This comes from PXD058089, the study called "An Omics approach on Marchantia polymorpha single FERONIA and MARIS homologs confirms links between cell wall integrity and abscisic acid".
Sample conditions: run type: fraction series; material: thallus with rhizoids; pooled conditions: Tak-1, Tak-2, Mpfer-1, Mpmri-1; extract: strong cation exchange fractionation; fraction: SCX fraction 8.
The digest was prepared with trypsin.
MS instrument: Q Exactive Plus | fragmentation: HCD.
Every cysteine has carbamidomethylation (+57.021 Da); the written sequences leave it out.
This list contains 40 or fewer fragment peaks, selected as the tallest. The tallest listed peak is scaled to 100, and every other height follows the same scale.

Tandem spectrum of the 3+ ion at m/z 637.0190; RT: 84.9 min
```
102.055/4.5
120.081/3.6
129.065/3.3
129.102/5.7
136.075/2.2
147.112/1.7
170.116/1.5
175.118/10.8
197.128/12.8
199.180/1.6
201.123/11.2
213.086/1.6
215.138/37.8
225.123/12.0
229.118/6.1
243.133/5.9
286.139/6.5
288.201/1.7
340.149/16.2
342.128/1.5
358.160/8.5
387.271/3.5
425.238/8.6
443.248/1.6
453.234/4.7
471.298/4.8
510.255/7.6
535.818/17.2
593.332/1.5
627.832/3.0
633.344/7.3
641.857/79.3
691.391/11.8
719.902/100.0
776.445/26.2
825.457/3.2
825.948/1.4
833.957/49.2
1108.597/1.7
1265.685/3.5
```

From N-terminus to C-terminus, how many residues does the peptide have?
17 amino acid residues.

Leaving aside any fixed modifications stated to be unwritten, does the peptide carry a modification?
No, there is none to report.

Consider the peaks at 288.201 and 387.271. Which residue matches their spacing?
The two peaks differ by 99.070; this matches valine (V), residue mass 99.068.

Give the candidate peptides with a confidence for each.
  EIDIGVPDEVGRLEVIR	0.99

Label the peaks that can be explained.
a1 (102.055) | y1 (175.118) | internal VP (197.128) | internal ID-CO (201.123) | internal PD (213.086) | a2 (215.138) | b2-H2O (225.123) | internal ID (229.118) | b2 (243.133) | internal DIG (286.139) | y2 (288.201) | b3-H2O (340.149) | internal PDE (342.128) | b3 (358.160) | y3 (387.271) | b4-H2O (453.234) | y8++ (471.298) | b5-H2O (510.255) | y9++ (535.818) | y10++ (593.332) | y11-NH3++ (633.344) | y11++ (641.857) | y12++ (691.391) | y13++ (719.902) | y14++ (776.445) | y15++ (833.957) | y11-NH3 (1265.685)

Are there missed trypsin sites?
Missed cleavage count: 1; located after R12.